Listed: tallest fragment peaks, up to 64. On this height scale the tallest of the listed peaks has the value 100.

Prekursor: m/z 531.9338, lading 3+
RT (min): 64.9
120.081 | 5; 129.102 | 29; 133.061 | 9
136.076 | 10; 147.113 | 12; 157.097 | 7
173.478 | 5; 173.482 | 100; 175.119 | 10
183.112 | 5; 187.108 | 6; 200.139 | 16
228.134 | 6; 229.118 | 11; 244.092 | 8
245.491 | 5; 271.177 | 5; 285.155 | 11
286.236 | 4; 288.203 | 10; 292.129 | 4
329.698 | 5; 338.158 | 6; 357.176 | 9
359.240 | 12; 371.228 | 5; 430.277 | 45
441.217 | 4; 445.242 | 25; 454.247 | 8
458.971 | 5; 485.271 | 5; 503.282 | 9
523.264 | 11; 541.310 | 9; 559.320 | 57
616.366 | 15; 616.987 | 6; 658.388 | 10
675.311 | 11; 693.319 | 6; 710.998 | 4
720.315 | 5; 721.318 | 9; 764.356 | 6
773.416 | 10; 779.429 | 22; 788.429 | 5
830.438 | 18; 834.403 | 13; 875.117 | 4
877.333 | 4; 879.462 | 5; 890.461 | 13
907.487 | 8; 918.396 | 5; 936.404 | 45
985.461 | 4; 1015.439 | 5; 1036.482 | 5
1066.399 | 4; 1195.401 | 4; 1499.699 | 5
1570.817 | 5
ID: KGNEYTAGDVEAALR
P(correct): 99%
Modified residues: none | Calculated monoisotopic mass: 1592.7794 Da | Error: +0.1 ppm | Intensity explained: 38% | Bond coverage: 9 of 14 | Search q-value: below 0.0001 | Order not shown by the fragments: K1-T6
What each peak is: 136.08 imm Y, 175.12 y1, 244.09 internal AGD, 271.18 y2-NH3, 288.20 y2, 329.70 y6²⁺, 338.16 b6-H2O²⁺, 359.24 y3, 430.28 y4, 541.31 y5-H2O, 559.32 y5, 658.39 y6, 675.31 b6-H2O, 693.32 b6, 764.36 b7, 773.42 y7, 830.44 y8, 918.40 b9-H2O, 936.40 b9
Probably co-isolated: GVQYLNEIK [z=2] - 147.11 y1, 157.10 b2, 285.16 b3, 503.28 y4, 616.37 y5, 779.43 y6, 907.49 y7

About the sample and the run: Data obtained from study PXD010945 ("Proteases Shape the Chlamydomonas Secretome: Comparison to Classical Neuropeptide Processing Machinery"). The sample comes from Chlamydomonas reinhardtii. Sample conditions: material: soluble secretome of mating gametes; extract: SDS-PAGE gel slice, tryptic digest. The peptides come from proteins digested with trypsin. Which instrument and fragmentation? Orbitrap Fusion and HCD.